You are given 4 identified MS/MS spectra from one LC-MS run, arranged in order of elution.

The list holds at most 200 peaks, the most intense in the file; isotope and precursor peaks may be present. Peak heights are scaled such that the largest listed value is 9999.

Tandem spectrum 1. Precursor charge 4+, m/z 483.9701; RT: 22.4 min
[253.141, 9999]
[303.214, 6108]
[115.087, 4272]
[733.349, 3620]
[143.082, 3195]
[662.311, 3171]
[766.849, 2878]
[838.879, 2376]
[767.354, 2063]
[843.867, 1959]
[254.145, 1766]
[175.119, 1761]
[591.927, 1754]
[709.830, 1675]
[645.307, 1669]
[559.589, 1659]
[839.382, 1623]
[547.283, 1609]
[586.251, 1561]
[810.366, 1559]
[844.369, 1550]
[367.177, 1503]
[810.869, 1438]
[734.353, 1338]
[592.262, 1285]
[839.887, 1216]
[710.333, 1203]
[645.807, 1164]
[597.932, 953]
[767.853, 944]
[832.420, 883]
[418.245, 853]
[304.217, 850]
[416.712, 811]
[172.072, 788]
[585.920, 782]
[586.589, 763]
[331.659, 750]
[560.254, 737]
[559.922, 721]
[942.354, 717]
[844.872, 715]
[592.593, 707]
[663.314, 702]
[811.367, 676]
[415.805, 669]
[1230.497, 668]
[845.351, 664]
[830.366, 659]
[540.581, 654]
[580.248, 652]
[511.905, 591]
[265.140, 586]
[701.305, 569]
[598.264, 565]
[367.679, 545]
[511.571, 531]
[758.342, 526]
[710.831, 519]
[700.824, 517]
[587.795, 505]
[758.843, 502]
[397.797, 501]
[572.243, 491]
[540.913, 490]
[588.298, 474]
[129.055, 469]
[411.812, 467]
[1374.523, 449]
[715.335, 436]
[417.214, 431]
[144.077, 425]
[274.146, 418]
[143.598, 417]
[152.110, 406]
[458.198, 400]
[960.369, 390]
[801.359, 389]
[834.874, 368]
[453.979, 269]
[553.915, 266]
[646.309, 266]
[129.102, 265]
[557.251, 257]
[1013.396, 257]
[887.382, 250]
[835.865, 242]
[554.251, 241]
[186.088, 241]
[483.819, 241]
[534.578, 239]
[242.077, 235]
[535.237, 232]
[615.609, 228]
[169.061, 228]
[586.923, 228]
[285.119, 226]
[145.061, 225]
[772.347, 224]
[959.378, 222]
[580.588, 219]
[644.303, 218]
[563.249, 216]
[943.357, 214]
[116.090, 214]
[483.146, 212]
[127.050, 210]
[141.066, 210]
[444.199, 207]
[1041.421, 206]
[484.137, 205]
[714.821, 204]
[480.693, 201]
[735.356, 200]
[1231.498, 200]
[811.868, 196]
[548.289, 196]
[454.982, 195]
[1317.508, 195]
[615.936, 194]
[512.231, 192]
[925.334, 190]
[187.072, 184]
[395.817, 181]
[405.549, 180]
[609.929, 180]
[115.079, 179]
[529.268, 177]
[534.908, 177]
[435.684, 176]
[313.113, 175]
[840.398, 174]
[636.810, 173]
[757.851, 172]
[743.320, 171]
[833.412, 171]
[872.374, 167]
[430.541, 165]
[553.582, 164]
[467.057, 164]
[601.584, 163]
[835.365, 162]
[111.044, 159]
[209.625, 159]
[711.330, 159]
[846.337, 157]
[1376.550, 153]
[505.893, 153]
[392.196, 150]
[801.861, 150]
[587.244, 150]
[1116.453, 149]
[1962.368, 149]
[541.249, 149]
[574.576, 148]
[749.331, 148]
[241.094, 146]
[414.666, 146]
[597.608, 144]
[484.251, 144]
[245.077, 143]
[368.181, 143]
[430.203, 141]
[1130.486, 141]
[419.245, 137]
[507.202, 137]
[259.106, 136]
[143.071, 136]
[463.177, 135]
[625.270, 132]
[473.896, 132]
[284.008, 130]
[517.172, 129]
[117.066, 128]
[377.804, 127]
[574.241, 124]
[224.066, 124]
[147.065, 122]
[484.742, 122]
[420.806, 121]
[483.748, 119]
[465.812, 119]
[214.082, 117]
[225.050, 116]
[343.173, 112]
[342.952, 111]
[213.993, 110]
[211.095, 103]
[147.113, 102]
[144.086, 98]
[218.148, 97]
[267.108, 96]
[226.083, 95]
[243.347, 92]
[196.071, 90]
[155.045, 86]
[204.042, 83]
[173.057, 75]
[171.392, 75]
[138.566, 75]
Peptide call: AANGSNEDRGEVADEDKR
Est. probability: 0.99
Matched intensity: 60%
Taxon: Homo sapiens
Ion assignments: a2 (115.087) | a2 iso1 (116.090) | internal GS-28 (117.066) | internal GS-18 (127.050) | b2 (143.082) | y2-17^2+ (143.598) | internal NG-28 (144.077) | b2 iso1 (144.086) | internal GS (145.061) | y2^2+ (152.110) | internal GE-18 (169.061) | internal NG (172.072) | y1 (175.119) | internal AN (186.088) | internal GE (187.072) | y3^2+ (209.625) | internal NGS-18 (241.094) | internal ED (245.077) | internal NGS (259.106) | y4-18^2+ (265.140) | y4^2+ (274.146) | y2 (303.214) | y2 iso1 (304.217) | y5^2+ (331.659) | internal RGE (343.173) | y6^2+ (367.177) | y6^2+ iso1 (367.679) | y6^2+ iso2 (368.181) | y10^3+ (392.196) | y7^2+ (416.712) | y7^2+ iso1 (417.214) | y3 (418.245) | y3 iso1 (419.245) | y11^3+ (430.541) | b9^2+ (458.198) | y13^3+ (511.571) | y13^3+ iso1 (511.905) | y4-18 (529.268) | y14^3+ (540.581) | y14^3+ iso1 (540.913) | y14^3+ iso2 (541.249) | y4 (547.283) | y4 iso1 (548.289) | y15^3+ (559.589) | y15^3+ iso1 (559.922) | y15^3+ iso2 (560.254) | y10^2+ (587.795) | y10^2+ iso1 (588.298) | y16^3+ (597.608) | y5-18 (644.303) | y11^2+ (645.307) | y11^2+ iso1 (645.807) | y11^2+ iso2 (646.309) | y5 (662.311) | y5 iso1 (663.314) | y12-18^2+ (700.824) | y12^2+ (709.830) | y12^2+ iso1 (710.333) | y12^2+ iso2 (710.831) | y12^2+ iso3 (711.330) | y6-18 (715.335) | y6 (733.349) | y6 iso1 (734.353) | y6 iso2 (735.356) | y13-18^2+ (757.851) | y13-17^2+ (758.342) | y13-17^2+ iso1 (758.843) | y13^2+ (766.849) | y13^2+ iso1 (767.354) | y13^2+ iso2 (767.853) | y14-18^2+ (801.359) | y14-18^2+ iso1 (801.861) | y14^2+ (810.366) | y14^2+ iso1 (810.869) | y14^2+ iso2 (811.367) | y14^2+ iso3 (811.868) | y15-17^2+ (830.366) | y7 (832.420) | y15^2+ (838.879) | y15^2+ iso1 (839.382) | y15^2+ iso2 (839.887) | y16-17^2+ (887.382)

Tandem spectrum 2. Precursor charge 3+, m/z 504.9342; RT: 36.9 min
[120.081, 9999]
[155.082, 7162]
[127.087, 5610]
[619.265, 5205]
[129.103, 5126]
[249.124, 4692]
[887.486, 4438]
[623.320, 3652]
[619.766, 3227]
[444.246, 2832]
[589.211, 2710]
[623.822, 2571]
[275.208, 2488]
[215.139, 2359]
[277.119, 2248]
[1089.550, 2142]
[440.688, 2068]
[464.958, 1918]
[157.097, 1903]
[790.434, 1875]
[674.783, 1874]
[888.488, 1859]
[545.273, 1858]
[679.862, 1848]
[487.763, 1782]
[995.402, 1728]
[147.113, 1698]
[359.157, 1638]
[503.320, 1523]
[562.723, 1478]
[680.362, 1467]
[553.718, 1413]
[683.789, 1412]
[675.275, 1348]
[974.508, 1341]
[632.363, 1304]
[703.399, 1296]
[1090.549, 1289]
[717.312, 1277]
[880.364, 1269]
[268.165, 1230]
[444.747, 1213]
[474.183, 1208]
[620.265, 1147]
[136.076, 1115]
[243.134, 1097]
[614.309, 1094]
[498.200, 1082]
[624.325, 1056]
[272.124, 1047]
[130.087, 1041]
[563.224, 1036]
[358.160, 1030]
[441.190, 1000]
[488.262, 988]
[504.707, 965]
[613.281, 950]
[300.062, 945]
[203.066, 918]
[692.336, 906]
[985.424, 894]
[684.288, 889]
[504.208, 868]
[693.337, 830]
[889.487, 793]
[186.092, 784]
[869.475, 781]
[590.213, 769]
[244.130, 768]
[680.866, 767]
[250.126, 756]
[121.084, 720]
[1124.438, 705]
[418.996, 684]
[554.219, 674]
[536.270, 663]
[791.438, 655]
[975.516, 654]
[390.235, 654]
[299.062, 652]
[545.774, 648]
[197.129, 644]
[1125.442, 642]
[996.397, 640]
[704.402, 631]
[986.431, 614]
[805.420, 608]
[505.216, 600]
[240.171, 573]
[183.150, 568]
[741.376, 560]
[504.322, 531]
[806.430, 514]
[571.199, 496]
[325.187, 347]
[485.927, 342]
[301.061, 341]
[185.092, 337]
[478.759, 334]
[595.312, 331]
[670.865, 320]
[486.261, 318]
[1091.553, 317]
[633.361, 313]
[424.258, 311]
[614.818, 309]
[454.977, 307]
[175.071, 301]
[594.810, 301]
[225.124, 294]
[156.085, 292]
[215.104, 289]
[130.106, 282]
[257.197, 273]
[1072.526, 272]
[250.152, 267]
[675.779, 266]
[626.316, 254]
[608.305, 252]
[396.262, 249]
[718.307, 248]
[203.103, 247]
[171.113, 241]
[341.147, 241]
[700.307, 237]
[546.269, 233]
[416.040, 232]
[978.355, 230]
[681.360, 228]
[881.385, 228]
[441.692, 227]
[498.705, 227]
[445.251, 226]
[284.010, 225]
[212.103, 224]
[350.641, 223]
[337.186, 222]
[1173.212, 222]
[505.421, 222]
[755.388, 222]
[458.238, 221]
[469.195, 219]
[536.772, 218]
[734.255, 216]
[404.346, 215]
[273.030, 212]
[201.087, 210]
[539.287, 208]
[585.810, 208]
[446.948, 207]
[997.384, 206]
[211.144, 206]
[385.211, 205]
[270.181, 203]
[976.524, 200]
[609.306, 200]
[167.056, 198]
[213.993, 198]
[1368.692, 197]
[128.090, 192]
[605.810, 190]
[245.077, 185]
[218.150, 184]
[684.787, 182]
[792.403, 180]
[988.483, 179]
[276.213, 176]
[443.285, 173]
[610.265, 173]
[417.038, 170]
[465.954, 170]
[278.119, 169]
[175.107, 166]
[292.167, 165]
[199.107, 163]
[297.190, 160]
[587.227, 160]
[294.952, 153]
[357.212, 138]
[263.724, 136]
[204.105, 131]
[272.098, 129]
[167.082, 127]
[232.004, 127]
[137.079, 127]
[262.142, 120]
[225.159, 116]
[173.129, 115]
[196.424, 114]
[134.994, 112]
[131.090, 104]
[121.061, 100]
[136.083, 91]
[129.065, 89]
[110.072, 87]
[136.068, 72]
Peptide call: GPLGVDSPSAELDKK
Est. probability: 0.99
Matched intensity: 53%
Taxon: Homo sapiens
Ion assignments: a2 (127.087) | a2 iso1 (128.090) | y1-18 (129.103) | y1-17 (130.087) | y1-18 iso1 (130.106) | y1-17 iso1 (131.090) | y1 (147.113) | b2 (155.082) | b2 iso1 (156.085) | internal GV (157.097) | internal SP-18 (167.082) | internal LG (171.113) | internal DS-28 (175.071) | internal PL-28 (183.150) | internal SP (185.092) | internal AE (201.087) | internal DS (203.066) | internal PL (211.144) | internal VD (215.104) | internal EL-28 (215.139) | internal EL-18 (225.124) | a3 (240.171) | internal EL (243.134) | internal DK (244.130) | b3-18 (250.152) | y2-18 (257.197) | b3 (268.165) | internal LGV (270.181) | internal GVD (272.124) | y2 (275.208) | y2 iso1 (276.213) | a4 (297.190) | b4 (325.187) | internal LDK (357.212) | internal ELD (358.160) | internal GVDS (359.157) | internal LGVD (385.211) | y3 (390.235) | a5 (396.262) | b5 (424.258) | y8^2+ (444.246) | y8^2+ iso1 (444.747) | y8^2+ iso2 (445.251) | y9-18^2+ (478.759) | y14^3+ (485.927) | y14^3+ iso1 (486.261) | y9^2+ (487.763) | y9^2+ iso1 (488.262) | y4 (503.320) | y4 iso1 (504.322) | y10-18^2+ (536.270) | y10-18^2+ iso1 (536.772) | b6 (539.287) | y10^2+ (545.273) | y10^2+ iso1 (545.774) | y11-18^2+ (585.810) | y11^2+ (594.810) | y11^2+ iso1 (595.312) | b7-18 (608.305) | b7-18 iso1 (609.306) | internal PSAELD (613.281) | y12-18^2+ (614.309) | y12^2+ (623.320) | y12^2+ iso1 (623.822) | y12^2+ iso2 (624.325) | b7 (626.316) | y5 (632.363) | y5 iso1 (633.361) | y13^2+ (679.862) | y13^2+ iso1 (680.362) | y13^2+ iso2 (680.866) | y6 (703.399) | y6 iso1 (704.402) | y7 (790.434) | y7 iso1 (791.438) | y8-18 (869.475) | y8 (887.486) | y8 iso1 (888.488) | y8 iso2 (889.487) | y9 (974.508) | y9 iso1 (975.516) | y9 iso2 (976.524) | y10-17 (1072.526) | y10 (1089.550) | y10 iso1 (1090.549) | y10 iso2 (1091.553)

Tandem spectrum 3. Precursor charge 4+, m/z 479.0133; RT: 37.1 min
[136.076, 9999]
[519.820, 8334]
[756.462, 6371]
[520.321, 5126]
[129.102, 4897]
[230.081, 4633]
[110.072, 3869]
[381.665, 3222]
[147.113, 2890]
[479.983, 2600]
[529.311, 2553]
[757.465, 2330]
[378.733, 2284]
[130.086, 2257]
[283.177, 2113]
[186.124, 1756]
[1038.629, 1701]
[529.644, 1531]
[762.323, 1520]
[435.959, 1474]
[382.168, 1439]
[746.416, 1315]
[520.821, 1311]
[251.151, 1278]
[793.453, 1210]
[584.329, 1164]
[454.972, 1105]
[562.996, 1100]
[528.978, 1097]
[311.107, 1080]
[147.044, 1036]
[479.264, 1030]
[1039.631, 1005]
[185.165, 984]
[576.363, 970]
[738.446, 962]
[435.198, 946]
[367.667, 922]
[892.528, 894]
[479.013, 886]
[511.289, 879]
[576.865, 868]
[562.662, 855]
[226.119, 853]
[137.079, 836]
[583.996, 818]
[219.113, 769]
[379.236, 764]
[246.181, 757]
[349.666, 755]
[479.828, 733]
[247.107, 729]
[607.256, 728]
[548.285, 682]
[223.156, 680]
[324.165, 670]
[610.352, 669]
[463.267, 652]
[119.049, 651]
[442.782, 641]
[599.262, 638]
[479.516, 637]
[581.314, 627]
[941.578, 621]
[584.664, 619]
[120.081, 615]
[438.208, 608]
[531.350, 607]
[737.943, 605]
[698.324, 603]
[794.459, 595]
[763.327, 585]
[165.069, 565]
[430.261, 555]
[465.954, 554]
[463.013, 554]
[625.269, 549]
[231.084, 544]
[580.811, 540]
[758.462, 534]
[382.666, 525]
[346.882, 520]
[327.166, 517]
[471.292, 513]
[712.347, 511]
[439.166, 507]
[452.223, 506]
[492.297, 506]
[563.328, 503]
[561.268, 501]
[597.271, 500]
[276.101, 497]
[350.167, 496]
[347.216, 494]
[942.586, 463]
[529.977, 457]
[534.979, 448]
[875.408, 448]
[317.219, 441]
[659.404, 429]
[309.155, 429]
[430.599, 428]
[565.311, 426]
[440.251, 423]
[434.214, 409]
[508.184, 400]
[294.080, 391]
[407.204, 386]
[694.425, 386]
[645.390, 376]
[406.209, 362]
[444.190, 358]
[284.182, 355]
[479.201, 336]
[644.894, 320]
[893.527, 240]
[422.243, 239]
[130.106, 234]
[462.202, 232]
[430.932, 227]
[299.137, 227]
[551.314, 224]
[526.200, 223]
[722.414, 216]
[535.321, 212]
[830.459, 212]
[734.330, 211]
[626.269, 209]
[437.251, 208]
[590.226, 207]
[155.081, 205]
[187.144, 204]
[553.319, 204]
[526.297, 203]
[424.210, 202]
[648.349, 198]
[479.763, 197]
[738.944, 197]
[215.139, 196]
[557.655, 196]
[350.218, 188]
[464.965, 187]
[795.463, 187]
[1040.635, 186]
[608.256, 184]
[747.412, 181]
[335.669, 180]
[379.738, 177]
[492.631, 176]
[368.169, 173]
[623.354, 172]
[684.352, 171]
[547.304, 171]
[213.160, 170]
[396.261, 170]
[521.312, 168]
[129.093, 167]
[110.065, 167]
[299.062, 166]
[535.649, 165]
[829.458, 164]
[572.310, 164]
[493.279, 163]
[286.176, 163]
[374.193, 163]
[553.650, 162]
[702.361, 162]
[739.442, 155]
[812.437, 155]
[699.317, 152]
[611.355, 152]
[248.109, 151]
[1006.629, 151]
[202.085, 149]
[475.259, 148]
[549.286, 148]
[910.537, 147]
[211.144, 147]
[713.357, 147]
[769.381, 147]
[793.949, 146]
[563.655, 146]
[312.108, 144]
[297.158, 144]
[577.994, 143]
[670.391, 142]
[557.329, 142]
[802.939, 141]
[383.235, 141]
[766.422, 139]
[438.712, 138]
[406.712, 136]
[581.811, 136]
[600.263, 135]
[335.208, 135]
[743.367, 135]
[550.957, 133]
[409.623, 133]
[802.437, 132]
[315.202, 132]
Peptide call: YM[+15.9949]QSVHLPGKPQTLAVK
Est. probability: 0.99
Matched intensity: 69%
Taxon: Homo sapiens
Ion assignments: immonium H (110.072) | y1-18 (129.102) | y1-17 (130.086) | y1-18 iso1 (130.106) | immonium Y (136.076) | immonium Y iso1 (137.079) | y1 (147.113) | internal PG (155.081) | internal GK (186.124) | internal TL-28 (187.144) | internal LP (211.144) | internal TL (215.139) | internal HL-28 (223.156) | internal PQ (226.119) | y2 (246.181) | b2-64 (247.107) | b2-64 iso1 (248.109) | internal HL (251.151) | internal M[+15.9949]Q (276.101) | internal PGK (283.177) | internal PGK iso1 (284.182) | internal TLA (286.176) | internal PQT-18 (309.155) | b2 (311.107) | b2 iso1 (312.108) | y3 (317.219) | internal SVH (324.165) | internal PQT (327.166) | y10^3+ (346.882) | y10^3+ iso1 (347.216) | internal VHL (350.218) | y7^2+ (378.733) | y7^2+ iso1 (379.236) | y7^2+ iso2 (379.738) | b6^2+ (381.665) | b6^2+ iso1 (382.168) | b6^2+ iso2 (382.666) | internal LPGK (396.261) | y12^3+ (430.261) | y12^3+ iso1 (430.599) | y12^3+ iso2 (430.932) | internal SVHL (437.251) | b7^2+ (438.208) | b7^2+ iso1 (438.712) | b3 (439.166) | internal PQTL (440.251) | y8^2+ (442.782) | internal QSVH (452.223) | b4-64 (462.202) | precursor-64^4+ (463.013) | precursor-64^4+ iso1 (463.267) | y9^2+ (471.292) | precursor^4+ (479.013) | precursor^4+ iso1 (479.264) | precursor^4+ iso2 (479.516) | precursor^4+ iso3 (479.763) | y14^3+ (492.297) | y14^3+ iso1 (492.631) | b4-18 (508.184) | internal PQTLA (511.289) | y10^2+ (519.820) | y10^2+ iso1 (520.321) | y10^2+ iso2 (520.821) | b4 (526.200) | y5 (531.350) | y15^3+ (534.979) | b5-64 (561.268) | y11^2+ (576.363) | y11^2+ iso1 (576.865) | y16^3+ (583.996) | y16^3+ iso1 (584.329) | y16^3+ iso2 (584.664) | a5 (597.271) | b5-18 (607.256) | b5-18 iso1 (608.256) | b5 (625.269) | b5 iso1 (626.269) | y12^2+ (644.894) | y12^2+ iso1 (645.390) | y6 (659.404) | y13^2+ (694.425) | b6-64 (698.324) | a6 (734.330) | y14^2+ (737.943) | y7-18 (738.446) | y7 (756.462) | y7 iso1 (757.465) | y7 iso2 (758.462) | b6 (762.323) | b6 iso1 (763.327) | y15-17^2+ (793.453) | y15-17^2+ iso1 (793.949) | b7 (875.408) | y9 (941.578) | y9 iso1 (942.586) | y10 (1038.629) | y10 iso1 (1039.631) | y10 iso2 (1040.635)

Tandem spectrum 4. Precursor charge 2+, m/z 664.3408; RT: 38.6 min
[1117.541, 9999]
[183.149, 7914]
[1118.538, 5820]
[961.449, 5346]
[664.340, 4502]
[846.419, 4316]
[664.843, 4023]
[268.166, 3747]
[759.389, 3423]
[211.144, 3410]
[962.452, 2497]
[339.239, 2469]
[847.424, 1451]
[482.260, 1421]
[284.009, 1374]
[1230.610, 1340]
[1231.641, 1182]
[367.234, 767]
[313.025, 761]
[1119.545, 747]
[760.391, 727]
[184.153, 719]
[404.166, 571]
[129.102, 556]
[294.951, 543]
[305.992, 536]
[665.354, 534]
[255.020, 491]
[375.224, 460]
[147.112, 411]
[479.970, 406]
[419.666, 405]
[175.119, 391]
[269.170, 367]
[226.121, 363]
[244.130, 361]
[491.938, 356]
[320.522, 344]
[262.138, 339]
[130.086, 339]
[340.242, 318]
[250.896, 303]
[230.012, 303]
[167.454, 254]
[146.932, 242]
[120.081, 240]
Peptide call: PLGVDSPSAELDK
Est. probability: 0.99
Matched intensity: 88%
Taxon: Homo sapiens
Ion assignments: y1-18 (129.102) | y1-17 (130.086) | y1 (147.112) | a2 (183.149) | a2 iso1 (184.153) | b2 (211.144) | y2-18 (244.130) | y2 (262.138) | b3 (268.166) | b3 iso1 (269.170) | a4 (339.239) | a4 iso1 (340.242) | b4 (367.234) | y3 (375.224) | b5 (482.260) | precursor^2+ (664.340) | precursor^2+ iso1 (664.843) | y7 (759.389) | y7 iso1 (760.391) | y8 (846.419) | y8 iso1 (847.424) | y9 (961.449) | y9 iso1 (962.452) | y11 (1117.541) | y11 iso1 (1118.538) | y11 iso2 (1119.545) | y12 (1230.610)

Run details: Sample organism: Homo sapiens. Peptides were fragmented with HCD.